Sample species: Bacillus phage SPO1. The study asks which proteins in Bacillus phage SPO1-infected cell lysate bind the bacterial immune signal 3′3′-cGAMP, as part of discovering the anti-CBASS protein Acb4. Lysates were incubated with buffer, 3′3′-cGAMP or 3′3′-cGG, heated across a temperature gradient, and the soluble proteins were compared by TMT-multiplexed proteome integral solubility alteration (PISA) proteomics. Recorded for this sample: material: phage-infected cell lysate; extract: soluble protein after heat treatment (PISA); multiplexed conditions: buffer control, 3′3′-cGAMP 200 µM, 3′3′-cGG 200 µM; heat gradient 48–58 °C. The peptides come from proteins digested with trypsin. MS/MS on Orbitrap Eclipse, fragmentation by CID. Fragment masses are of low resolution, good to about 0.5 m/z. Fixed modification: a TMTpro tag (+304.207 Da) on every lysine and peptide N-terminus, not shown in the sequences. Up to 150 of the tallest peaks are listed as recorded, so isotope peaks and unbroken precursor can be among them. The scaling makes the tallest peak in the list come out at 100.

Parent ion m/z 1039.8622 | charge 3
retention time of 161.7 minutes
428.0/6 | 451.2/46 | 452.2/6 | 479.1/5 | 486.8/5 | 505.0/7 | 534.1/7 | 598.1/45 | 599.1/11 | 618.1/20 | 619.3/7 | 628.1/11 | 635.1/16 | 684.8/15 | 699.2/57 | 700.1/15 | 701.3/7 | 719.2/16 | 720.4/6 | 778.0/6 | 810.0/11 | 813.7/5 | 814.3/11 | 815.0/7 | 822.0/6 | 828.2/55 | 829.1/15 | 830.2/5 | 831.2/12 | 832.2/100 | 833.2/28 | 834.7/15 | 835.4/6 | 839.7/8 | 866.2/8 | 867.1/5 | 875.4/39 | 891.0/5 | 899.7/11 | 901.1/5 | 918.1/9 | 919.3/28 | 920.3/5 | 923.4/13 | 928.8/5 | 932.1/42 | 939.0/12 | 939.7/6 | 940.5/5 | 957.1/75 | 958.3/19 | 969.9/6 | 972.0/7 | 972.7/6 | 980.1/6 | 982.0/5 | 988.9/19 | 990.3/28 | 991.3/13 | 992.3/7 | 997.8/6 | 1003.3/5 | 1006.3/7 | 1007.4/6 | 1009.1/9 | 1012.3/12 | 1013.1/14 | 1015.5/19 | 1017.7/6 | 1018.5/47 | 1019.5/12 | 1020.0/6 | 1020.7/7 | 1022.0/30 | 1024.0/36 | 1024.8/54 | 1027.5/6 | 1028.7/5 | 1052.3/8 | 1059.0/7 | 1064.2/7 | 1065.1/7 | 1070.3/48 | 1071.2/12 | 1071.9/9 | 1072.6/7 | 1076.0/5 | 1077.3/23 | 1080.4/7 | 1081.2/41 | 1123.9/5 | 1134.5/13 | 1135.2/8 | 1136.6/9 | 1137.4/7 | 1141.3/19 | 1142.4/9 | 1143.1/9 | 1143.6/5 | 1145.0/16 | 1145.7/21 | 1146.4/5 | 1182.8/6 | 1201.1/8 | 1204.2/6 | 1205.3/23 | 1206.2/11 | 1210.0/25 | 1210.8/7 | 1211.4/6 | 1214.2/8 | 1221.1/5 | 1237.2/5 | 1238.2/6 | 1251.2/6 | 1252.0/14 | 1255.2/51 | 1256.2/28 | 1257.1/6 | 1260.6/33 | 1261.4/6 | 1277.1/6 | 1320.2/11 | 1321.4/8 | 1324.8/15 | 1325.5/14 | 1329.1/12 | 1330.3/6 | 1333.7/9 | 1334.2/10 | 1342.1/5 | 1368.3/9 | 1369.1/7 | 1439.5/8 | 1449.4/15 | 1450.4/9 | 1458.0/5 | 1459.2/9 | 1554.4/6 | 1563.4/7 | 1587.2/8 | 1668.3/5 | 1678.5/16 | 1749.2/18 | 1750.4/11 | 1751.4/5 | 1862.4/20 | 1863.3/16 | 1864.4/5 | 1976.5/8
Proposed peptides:
* AEITISASGADENDALNALEETM(ox)K	almost certain, 99%
Calculated monoisotopic mass: 3116.5680 Da | Cleavages seen: 20 of 23 | Observed mass: 3116.565 Da | Order taken from the database: A1-E2, G9-A10, N13-D14
Assignments:
- 451.2: y1
- 452.2: y1 M+1
- 479.1: y5^2
- 505.0: b2
- 598.1: y2
- 599.1: y2 M+1
- 618.1: b3
- 619.3: b3 M+1
- 628.1: y8^2
- 684.8: y9^2
- 699.2: y3
- 700.1: y3 M+1
- 719.2: b4
- 720.4: b4 M+1
- 814.3: b5-H2O
- 828.2: y4
- 829.1: y4 M+1
- 832.2: b5
- 833.2: b5 M+1
- 834.7: y12^2
- 839.7: b14^2
- 875.4: b15^2
- 899.7: y13^2
- 919.3: b6
- 920.3: b6 M+1
- 932.1: b16^2
- 957.1: y5 or y14^2
- 988.9: b17^2
- 990.3: b7
- 991.3: b7 M+1
- 1015.5: b18-H2O^2
- 1024.8: b18^2
- 1052.3: y6-H2O
- 1064.2: y17^2
- 1070.3: y6
- 1071.2: y6 M+1
- 1071.9: b19-H2O^2
- 1077.3: b8
- 1081.2: b19^2
- 1141.3: y7
- 1142.4: y7 M+1
- 1145.7: b20^2
- 1205.3: b10
- 1206.2: b10 M+1
- 1210.0: b21^2
- 1255.2: y8
- 1256.2: y8 M+1
- 1260.6: b22^2
- 1324.8: b23-H2O^2
- 1334.2: b23^2
- 1439.5: y10
- 1449.4: b12
- 1450.4: b12 M+1
- 1678.5: b14